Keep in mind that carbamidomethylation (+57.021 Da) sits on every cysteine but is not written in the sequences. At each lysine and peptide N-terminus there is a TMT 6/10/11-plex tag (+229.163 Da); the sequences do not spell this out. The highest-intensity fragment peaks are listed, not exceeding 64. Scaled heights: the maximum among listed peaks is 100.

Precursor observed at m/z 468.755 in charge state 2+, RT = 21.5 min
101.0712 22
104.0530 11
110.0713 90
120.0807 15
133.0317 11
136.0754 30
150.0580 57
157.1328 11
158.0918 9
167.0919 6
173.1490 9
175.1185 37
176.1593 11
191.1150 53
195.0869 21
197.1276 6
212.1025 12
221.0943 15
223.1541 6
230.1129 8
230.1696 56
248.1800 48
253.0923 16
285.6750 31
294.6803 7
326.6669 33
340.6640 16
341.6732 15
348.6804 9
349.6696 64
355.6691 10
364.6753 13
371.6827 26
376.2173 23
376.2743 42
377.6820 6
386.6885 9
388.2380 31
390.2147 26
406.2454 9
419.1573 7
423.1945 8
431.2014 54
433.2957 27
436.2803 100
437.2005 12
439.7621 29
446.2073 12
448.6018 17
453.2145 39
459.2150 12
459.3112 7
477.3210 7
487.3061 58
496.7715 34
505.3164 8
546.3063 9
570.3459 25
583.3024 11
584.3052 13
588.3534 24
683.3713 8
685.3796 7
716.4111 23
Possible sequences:
1) SAVTQAM (prob. 95%)
Mods: only the fixed ones | Elemental formula: C36[13C]4H70N9[15N]O13S | Matched intensity: 22% | Bonds covered: 5 of 6 | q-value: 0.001 | Protein match: Amino acid ABC transporter ATP-binding protein (DQK91_12570, A0A6P1ZG54) | Location: 114-120 | Taxon: Oceanidesulfovibrio marinus | Measured neutral mass: 935.495 Da | Specificity: one end was not made by the enzyme
Fragment ions: y1 150.0580; y2 221.0943; b2 388.2380; b3 487.3061; b4 588.3534; b5 716.4111; b4-H2O 570.3459; a3 459.3112; imm. Q 101.0712; imm. M 104.0530; intact tag 230.1696

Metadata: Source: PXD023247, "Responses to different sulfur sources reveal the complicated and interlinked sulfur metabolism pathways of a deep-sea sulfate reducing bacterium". The sample material stems from Oceanidesulfovibrio marinus. Sample details: run type: fraction series; strain: CS1; material: cells. The protease here was trypsin. Spectra from Q Exactive Plus, fragmentation method HCD.